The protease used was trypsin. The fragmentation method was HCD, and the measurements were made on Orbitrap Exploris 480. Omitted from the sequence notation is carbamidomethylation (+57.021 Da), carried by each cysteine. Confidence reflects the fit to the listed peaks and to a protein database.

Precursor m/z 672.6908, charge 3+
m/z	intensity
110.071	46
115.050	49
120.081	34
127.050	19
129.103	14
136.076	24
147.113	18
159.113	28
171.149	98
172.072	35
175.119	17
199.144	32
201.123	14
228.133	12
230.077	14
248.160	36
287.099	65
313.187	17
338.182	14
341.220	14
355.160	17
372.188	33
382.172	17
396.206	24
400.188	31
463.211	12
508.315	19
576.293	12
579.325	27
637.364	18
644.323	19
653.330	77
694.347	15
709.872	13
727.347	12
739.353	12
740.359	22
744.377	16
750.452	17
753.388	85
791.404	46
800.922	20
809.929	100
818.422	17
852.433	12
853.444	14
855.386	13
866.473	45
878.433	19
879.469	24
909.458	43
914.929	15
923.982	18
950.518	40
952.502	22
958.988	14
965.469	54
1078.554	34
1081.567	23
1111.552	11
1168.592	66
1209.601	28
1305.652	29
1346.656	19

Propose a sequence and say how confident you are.
VVNLLMHMLSSPDYQIR
How sure: 90%

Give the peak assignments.
mz,ion
171.15,a2
965.47,y8
791.40,y6
110.07,H immonium
909.46,y15(2+)
1078.55,y9
199.14,b2
1209.60,y10
579.33,y4
396.21,y6(2+)
136.08,Y immonium
1346.66,y11
878.43,y7
313.19,b3
175.12,y1
694.35,y5
958.99,y16(2+)
341.22,int NLL
739.35,y12(2+)
852.43,y14(2+)
Looks chimeric with: GGGDLLSIHSMAELEFITK, charge 3, m/z 673.35; its peaks: b2 115.05, y1 147.11, b3 172.07, y2 248.16, b4 287.10, y4 508.32, y8 950.52, y9 1081.57, y10 1168.59, y11 1305.65